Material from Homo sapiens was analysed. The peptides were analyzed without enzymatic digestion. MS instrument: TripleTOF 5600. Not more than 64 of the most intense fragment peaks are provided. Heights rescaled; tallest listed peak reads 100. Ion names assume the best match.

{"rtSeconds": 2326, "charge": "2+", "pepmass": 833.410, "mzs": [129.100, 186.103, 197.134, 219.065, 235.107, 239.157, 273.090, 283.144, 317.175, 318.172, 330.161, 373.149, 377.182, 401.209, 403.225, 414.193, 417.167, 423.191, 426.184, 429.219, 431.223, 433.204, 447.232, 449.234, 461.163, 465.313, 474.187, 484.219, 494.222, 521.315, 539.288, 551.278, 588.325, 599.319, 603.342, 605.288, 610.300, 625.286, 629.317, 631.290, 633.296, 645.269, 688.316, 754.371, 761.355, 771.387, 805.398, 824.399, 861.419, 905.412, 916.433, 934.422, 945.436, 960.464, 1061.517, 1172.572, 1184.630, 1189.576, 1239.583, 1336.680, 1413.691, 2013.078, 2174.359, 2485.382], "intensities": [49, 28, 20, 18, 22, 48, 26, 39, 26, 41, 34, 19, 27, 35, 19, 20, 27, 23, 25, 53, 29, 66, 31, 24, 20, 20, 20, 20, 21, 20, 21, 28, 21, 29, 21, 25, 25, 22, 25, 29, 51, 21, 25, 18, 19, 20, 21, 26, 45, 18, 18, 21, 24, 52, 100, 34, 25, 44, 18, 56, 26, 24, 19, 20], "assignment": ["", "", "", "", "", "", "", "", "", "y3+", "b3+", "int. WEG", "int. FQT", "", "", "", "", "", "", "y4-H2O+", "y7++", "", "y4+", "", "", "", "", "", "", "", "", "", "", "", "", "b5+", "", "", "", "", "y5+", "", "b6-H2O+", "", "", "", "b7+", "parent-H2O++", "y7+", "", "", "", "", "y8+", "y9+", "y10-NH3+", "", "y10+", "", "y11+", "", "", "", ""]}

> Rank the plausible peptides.
1) TDIFQTVDLWEGKN | 0.99

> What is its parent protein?
Transgelin-2 (TAGLN2, P37802), residues 108 to 121.

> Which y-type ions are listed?
y3, y4, y5, y7, y8, y9, y10 and y11.

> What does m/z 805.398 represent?
It is b7+ at m/z 805.398: the first 7 residues (TDIFQTV), charge 1+.

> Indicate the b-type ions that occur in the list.
b3, b5 and b7.